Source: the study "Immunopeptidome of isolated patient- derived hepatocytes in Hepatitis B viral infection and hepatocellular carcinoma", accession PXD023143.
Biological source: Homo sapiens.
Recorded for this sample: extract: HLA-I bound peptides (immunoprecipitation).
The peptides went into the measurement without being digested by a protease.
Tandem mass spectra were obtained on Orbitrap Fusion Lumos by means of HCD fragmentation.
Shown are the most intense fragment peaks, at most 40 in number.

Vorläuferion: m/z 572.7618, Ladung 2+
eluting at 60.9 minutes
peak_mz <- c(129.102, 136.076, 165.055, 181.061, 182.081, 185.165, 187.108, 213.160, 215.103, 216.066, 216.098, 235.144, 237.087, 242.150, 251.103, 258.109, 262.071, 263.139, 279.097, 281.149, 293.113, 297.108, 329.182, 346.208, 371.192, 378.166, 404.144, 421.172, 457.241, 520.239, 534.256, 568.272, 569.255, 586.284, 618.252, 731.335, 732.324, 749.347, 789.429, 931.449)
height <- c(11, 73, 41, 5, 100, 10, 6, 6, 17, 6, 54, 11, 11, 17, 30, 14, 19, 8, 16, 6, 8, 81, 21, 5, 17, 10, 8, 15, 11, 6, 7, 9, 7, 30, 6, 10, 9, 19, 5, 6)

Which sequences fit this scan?
SQIQEYVDY (99%)

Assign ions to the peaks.
182.081 (y1), 297.108 (y2), 216.098 (b2), 329.182 (b3), 457.241 (b4), 586.284 (b5), 749.347 (b6), 279.097 (y2-18), 378.166 (y3-18), 568.272 (b5-18), 569.255 (b5-17), 731.335 (b6-18), 732.324 (b6-17), 187.108 (int. VD-28), 215.103 (int. VD), 235.144 (int. YV-28), 242.150 (int. QI), 258.109 (int. QE), 263.139 (int. YV), 293.113 (int. EY), 371.192 (int. IQE), 421.172 (int. QEY), 520.239 (int. QEYV), 534.256 (int. IQEY), 136.076 (Imm-Y)